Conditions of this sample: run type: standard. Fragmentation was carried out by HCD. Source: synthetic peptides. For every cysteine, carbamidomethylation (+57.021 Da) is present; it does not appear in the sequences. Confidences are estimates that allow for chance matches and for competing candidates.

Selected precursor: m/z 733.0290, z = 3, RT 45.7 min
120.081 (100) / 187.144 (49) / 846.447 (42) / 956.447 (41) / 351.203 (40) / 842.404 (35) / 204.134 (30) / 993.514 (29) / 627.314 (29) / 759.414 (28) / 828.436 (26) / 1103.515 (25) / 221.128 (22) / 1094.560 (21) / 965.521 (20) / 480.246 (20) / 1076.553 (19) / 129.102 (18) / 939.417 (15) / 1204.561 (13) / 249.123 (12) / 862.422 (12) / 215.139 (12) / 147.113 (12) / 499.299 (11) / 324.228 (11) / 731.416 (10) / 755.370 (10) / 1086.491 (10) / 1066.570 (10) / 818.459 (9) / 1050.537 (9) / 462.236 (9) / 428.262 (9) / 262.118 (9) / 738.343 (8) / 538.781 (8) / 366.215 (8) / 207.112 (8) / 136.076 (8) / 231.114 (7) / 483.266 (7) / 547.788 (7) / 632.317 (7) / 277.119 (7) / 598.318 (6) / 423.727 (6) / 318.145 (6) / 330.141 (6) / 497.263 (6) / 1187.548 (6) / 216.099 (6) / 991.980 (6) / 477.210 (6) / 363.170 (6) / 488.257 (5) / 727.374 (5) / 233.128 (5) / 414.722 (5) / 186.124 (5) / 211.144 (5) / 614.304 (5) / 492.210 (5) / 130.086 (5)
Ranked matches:
1. TLGRAPYSFTFNSQFEFGK [99%]
Modified residues: none
Share of listed intensity explained: 88%
Order taken from the database: T1-L2, G3-R4, P6-Y7
Annotated peaks: 120.081 is immonium F, 187.144 is a2, 846.447 is b8, 956.447 is y8, 351.203 is y3, 842.404 is y7, 204.134 is y2, 993.514 is b9, 627.314 is y5, 759.414 is b7, 828.436 is b8-H2O, 1103.515 is y9, 221.128 is int(FT-CO), 1094.560 is b10, 965.521 is a9, 480.246 is y4, 1076.553 is b10-H2O, 129.102 is y1-H2O, 939.417 is y8-NH3, 1204.561 is y10, 249.123 is int(FT), 215.139 is b2, 147.113 is y1, 499.299 is b5, 731.416 is a7, 755.370 is y6, 1086.491 is y9-NH3, 1066.570 is a10, 462.236 is y4-H2O, 428.262 is b4, 262.118 is int(FN), 738.343 is y6-NH3, 538.781 is b10-H2O^2, 136.076 is immonium Y, 231.114 is int(FT-H2O), 547.788 is b10^2, 277.119 is int(FE), 423.727 is b8^2, 330.141 is int(NSQ), 497.263 is b9^2, 216.099 is int(SQ), 991.980 is y17^2, 477.210 is int(FNSQ), 488.257 is b9-H2O^2, 414.722 is b8-H2O^2, 186.124 is y2-H2O, 492.210 is int(SQFE), 130.086 is y1-NH3